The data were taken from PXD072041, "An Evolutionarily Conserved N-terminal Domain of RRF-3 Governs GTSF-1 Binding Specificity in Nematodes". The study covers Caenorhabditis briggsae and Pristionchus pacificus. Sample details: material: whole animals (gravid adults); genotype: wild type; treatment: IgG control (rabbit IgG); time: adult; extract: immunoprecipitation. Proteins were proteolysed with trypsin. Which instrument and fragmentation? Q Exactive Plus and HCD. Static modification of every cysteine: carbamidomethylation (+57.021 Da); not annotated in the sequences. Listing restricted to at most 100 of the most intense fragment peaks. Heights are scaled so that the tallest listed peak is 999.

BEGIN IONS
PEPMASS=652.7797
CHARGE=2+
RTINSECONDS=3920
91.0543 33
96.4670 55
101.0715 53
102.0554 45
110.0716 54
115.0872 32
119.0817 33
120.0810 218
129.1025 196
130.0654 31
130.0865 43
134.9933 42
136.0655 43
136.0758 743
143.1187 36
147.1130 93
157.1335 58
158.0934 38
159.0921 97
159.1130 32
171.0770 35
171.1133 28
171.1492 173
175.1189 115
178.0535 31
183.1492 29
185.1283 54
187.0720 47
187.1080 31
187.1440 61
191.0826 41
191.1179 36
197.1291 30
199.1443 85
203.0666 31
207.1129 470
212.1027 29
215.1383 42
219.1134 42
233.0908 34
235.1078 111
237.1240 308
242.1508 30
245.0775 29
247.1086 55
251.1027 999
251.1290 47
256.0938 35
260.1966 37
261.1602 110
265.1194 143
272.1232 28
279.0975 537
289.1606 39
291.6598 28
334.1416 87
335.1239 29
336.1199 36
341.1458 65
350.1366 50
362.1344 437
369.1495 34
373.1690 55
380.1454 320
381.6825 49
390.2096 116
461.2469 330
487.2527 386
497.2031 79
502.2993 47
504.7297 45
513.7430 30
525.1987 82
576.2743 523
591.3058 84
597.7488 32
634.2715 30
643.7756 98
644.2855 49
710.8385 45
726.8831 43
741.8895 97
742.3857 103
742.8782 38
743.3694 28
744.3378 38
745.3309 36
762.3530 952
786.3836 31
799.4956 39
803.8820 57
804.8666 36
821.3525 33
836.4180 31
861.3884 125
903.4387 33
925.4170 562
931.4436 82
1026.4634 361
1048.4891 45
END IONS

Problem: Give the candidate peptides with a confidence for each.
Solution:
- DYTYWDATNR (0.99)

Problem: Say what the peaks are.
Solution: 136.0758 immonium Y | 158.0934 y1-NH3 | 159.0921 immonium W | 175.1189 y1 | 187.0720 DA internal | 237.1240 YT-CO internal | 247.1086 YT-H2O internal | 251.1027 a2 | 265.1194 YT internal | 279.0975 b2 | 289.1606 y2 | 362.1344 b3-H2O | 373.1690 y6-NH3++ | 380.1454 b3 | 381.6825 y6++ | 390.2096 y3 | 461.2469 y4 | 504.7297 y8-H2O++ | 525.1987 b4-H2O | 576.2743 y5 | 643.7756 prec-H2O++ | 744.3378 y6-H2O | 745.3309 y6-NH3 | 762.3530 y6 | 925.4170 y7 | 1026.4634 y8

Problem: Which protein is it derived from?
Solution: Aspartate aminotransferase (WBGene00273223, A0A2A6C546, Pristionchus pacificus), residues 150 to 159.

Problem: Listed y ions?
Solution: y1, y2, y3, y4, y5, y6, y7 and y8.

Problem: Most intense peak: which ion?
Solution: m/z 251.1027 is due to a2, that is, the first 2 residues (DY), charge 1+, minus CO.

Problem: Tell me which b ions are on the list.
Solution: b2 and b3.